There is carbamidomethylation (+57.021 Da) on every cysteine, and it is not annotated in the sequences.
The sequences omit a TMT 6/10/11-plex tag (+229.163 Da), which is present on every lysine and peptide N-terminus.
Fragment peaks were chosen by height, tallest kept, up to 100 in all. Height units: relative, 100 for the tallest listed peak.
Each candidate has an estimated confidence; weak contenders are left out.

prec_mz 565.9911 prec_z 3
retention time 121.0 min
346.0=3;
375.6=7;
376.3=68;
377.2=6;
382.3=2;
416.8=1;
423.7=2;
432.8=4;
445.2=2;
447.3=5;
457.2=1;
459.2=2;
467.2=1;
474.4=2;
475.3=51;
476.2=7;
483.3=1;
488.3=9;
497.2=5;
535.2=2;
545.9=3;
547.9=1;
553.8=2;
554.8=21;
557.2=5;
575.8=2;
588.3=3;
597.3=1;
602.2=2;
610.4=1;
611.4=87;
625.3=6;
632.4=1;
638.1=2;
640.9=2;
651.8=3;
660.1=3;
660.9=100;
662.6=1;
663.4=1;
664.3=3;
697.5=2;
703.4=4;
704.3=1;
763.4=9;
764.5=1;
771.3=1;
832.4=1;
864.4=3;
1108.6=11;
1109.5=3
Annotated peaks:
  376.3 y1+
  475.3 y2+
  588.3 y3+
  703.4 y4+
  664.3 b4+
  763.4 b5+
  864.4 b6+
  432.8 b6++
  497.2 b7++
  1108.6 b8+
  554.8 b8++
  611.4 b9++
  660.9 b10++
  423.7 b6-H2O++
  488.3 b7-H2O++
  545.9 b8-H2O++
  651.8 b10-H2O++
  377.2 y1+ M+1
  476.2 y2+ M+1
  704.3 y4+ M+1
  764.5 b5+ M+1
  1109.5 b8+ M+1
Hits:
1. SFAEVTEDLVK - confident, 99%
Formula: C71[13C]8H128N14[15N]2O24; Calculated mass: 1694.9496 Da; Precursor error: +1.1 ppm; Share of listed intensity explained: 86%; Bond coverage: 7 of 10; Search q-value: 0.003; Organism: Paratrimastix pyriformis; Peptide ends: one end was not made by the enzyme

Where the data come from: Sample organism: Paratrimastix pyriformis. Sample conditions: material: cells; tmt channels: differential centrifugation subcellular fractions (LOPIT). The enzyme used for digestion was trypsin. The instrument was Orbitrap Fusion, and the fragmentation method was CID. Expect fragment mass errors of up to 0.5 m/z.